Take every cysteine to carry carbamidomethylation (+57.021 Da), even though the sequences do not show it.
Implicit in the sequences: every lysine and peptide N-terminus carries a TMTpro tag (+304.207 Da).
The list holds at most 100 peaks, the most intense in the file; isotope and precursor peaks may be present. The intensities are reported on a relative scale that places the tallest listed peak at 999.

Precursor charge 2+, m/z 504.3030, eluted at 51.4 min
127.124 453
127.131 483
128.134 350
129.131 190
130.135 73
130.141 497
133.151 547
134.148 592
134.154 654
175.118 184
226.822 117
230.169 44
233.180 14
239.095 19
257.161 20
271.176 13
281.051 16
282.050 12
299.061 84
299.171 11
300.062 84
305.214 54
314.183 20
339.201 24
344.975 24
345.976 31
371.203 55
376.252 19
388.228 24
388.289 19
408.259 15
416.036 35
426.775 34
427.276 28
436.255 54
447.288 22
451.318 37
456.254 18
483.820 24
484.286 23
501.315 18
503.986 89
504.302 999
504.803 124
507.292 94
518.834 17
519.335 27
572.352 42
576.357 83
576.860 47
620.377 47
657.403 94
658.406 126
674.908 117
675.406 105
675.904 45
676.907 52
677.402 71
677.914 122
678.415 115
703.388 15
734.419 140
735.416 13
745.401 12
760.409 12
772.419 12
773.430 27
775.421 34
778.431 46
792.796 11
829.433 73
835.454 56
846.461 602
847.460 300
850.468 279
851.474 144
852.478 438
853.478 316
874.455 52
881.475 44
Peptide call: MALGGVR - 0.99
PTMs: only the fixed ones | Elemental formula: C37[13C]7H79N11[15N]2O11S | Theoretical neutral mass: 1006.5918 Da | Precursor error: -0.4 ppm | Cleavages seen: 6 of 6 | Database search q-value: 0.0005 | Neutral mass: 1006.591 Da | Order taken from the database: none
Identified fragments:
reporter 127.124
reporter 127.131
reporter 128.134
reporter 129.131
reporter 130.135
reporter 130.141
reporter 133.151
reporter 134.148
reporter 134.154
y1 175.118
y2-NH3 257.161
internal ALGG 299.171
whole tag 305.214
y3-NH3 314.183
y4-NH3 371.203
y4 388.228
a1 408.259
b1 436.255
y5-NH3 484.286
y5 501.315
prec(2+) 504.302
prec(2+) 13C 504.803
b2 507.292
y6 572.352
b3 620.377
b4 677.402
b5 734.419
b5 13C 735.416

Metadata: Proteins were proteolysed with trypsin. MS/MS acquired on Orbitrap Fusion Lumos.